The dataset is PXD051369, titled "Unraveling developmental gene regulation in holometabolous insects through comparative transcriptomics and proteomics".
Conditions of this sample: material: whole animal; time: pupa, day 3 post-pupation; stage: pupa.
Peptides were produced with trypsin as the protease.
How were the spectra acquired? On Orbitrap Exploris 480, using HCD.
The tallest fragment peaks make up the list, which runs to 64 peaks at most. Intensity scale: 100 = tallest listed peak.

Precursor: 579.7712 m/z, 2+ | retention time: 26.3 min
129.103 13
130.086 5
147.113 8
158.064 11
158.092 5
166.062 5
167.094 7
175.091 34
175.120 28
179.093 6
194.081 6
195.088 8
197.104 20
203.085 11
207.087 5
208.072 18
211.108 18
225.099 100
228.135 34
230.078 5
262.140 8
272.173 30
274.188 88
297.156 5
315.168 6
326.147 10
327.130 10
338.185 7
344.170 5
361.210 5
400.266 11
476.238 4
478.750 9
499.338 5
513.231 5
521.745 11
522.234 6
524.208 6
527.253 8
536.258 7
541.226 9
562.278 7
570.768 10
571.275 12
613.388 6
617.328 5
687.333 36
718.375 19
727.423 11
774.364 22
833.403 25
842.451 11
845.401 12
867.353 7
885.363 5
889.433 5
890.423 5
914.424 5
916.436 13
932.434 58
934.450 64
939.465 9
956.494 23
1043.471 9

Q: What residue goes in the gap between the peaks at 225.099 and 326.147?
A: The gap amounts to 101.048; the matching residue is threonine (T) at residue mass 101.048.

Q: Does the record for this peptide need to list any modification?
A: Modifications to report: none.

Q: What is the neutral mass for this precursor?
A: In daltons, 1157.528, from (m/z − 1.00728) × 2.

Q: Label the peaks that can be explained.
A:
175.120	y1+ +R
274.188	y2+ +V
617.328	y5+ +VED
718.375	y6+ +T
833.403	y7+ +D
934.450	y8+ +T
536.258	y9++ +H
225.099	b2+ +SH
326.147	b3+ +T
885.363	b8+
158.092	y1-NH3+
916.436	y8-H2O+
527.253	y9-H2O++
207.087	b2-H2O+
524.208	b5-H2O+
867.353	b8-H2O+
197.104	a2+
570.768	p-H2O++
571.275	p-H2O++ 13C

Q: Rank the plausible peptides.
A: SHTDTVEDVR
Certainty: confident, 99%

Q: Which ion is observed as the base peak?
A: The ion b2+ accounts for m/z 225.099: the first 2 residues (SH), charge 1+.

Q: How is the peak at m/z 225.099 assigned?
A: The m/z 225.099 peak is b2+, meaning the first 2 residues (SH), charge 1+.